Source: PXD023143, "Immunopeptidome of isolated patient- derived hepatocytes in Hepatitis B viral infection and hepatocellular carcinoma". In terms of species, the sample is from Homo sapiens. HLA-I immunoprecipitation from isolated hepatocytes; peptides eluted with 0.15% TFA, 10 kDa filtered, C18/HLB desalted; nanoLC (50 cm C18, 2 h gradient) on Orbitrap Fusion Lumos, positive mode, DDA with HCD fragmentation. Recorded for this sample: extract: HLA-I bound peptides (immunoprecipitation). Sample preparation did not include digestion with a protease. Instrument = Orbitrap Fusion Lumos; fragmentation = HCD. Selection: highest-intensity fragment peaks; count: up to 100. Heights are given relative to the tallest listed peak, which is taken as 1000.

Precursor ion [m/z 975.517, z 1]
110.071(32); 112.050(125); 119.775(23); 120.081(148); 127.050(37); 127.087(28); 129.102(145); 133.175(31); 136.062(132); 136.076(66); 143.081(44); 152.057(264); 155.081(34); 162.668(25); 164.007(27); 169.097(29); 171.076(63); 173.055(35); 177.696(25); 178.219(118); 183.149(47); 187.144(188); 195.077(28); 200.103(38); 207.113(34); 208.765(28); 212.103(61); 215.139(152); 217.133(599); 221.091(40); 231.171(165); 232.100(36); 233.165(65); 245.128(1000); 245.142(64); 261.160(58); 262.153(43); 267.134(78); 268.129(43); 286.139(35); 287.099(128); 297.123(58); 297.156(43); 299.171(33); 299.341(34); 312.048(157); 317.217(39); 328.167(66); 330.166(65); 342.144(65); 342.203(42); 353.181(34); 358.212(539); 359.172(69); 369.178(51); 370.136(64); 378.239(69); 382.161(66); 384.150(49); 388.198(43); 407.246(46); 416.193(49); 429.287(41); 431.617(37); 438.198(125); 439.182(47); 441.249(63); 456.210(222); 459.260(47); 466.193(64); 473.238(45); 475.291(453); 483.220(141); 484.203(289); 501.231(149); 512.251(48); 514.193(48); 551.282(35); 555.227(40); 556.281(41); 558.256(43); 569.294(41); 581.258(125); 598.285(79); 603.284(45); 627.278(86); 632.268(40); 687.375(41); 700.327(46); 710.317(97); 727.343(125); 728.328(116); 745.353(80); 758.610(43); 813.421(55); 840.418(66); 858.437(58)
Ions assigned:
231.171 y2
378.239 y3
475.291 y4
215.139 b2
330.166 b3
501.231 b5
598.285 b6
745.353 b7
858.437 b8
369.178 b4-H2O
483.220 b5-H2O
484.203 b5-NH3
581.258 b6-NH3
727.343 b7-H2O
728.328 b7-NH3
187.144 a2
473.238 a5
286.139 int. LDG
287.099 int. DGN
358.212 int. PFL
359.172 int. NPF
384.150 int. DGNP
416.193 int. GNPF
120.081 imm. F
Candidates: {"TLDGNPFLV": "99%"}
Backbone bonds with an ion: 6 of 8
Source protein: Monocyte differentiation antigen CD14 (CD14, P08571)
Position in protein: 325-333
Species: Homo sapiens
Precursor neutral mass: 974.510 Da